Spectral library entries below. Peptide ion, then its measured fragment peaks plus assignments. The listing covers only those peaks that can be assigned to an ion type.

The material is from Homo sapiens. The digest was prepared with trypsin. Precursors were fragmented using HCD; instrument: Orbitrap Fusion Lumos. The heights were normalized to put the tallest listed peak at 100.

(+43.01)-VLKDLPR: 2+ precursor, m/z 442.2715
115.087 -- 32 <a1>
143.081 -- 23 <b1>
175.119 -- 14 <y1>
211.144 -- 4 <int LP>
242.186 -- 13 <int LK>
255.145 -- 7 <y2-NH3>
256.165 -- 3 <b2>
272.171 -- 15 <y2>
306.179 -- 17 <y5-NH3²⁺>
314.692 -- 46 <y5²⁺>
357.213 -- 4 <int LKD>
371.234 -- 42 <y6²⁺>
385.255 -- 47 <y3>
433.266 -- 2 <precursor-H2O²⁺>
433.758 -- 15 <precursor-NH3²⁺>
499.287 -- 4 <b4>
500.282 -- 93 <y4>
611.350 -- 4 <y5-NH3>
628.376 -- 100 <y5>
741.460 -- 54 <y6>
Confidence: 90%

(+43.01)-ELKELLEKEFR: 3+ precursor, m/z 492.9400
145.060 -- 23 <a1>
173.055 -- 68 <b1>
175.119 -- 24 <y1>
215.138 -- 33 <int EL-CO>
242.185 -- 10 <int LK>
243.133 -- 14 <int EL>
258.144 -- 15 <a2>
281.652 -- 16 <y4-NH3²⁺>
286.139 -- 10 <b2>
290.165 -- 36 <y4²⁺>
322.187 -- 76 <y2>
345.681 -- 26 <y5-H2O²⁺>
354.687 -- 13 <y5²⁺>
371.228 -- 18 <int LKE>
397.895 -- 8 <y9³⁺>
411.229 -- 11 <y6²⁺>
433.219 -- 9 <y3-H2O>
435.590 -- 42 <y10³⁺>
451.229 -- 80 <y3>
467.771 -- 23 <y7²⁺>
484.312 -- 16 <int LKEL>
486.936 -- 13 <precursor-H2O³⁺>
487.264 -- 66 <precursor-NH3³⁺>
487.598 -- 77 <precursor-NH3³⁺ 13C>
523.286 -- 26 <y8-H2O²⁺>
526.248 -- 8 <b4-NH3>
532.292 -- 61 <y8²⁺>
543.276 -- 23 <b4>
579.324 -- 96 <y4>
596.339 -- 100 <y9²⁺>
639.333 -- 8 <b5-NH3>
652.881 -- 66 <y10²⁺>
656.360 -- 30 <b5>
690.354 -- 11 <y5-H2O>
708.366 -- 92 <y5>
821.450 -- 27 <y6>
934.534 -- 22 <y7>
1063.576 -- 30 <y8>
Confidence: 90%

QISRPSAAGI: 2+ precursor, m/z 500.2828
101.071 -- 8 <a1>
129.066 -- 5 <int AG>
132.102 -- 14 <y1>
171.113 -- 5 <y2-H2O>
173.128 -- 7 <int IS-CO>
189.123 -- 28 <y2>
201.123 -- 8 <int IS>
214.155 -- 18 <a2>
224.139 -- 4 <b2-H2O>
260.160 -- 4 <y3>
361.700 -- 5 <b7-H2O²⁺>
397.219 -- 11 <b8-H2O²⁺>
425.730 -- 14 <b9-H2O²⁺>
434.735 -- 10 <b9²⁺>
491.277 -- 100 <precursor-H2O²⁺>
515.281 -- 4 <y6>
723.377 -- 19 <b7-NH3>
740.404 -- 7 <b7>
758.414 -- 50 <y8>
783.446 -- 5 <a8>
793.430 -- 6 <b8-H2O>
794.414 -- 28 <b8-NH3>
811.441 -- 12 <b8>
850.451 -- 5 <b9-H2O>
851.435 -- 26 <b9-NH3>
868.462 -- 12 <b9>
871.498 -- 5 <y9>
Confidence: 99%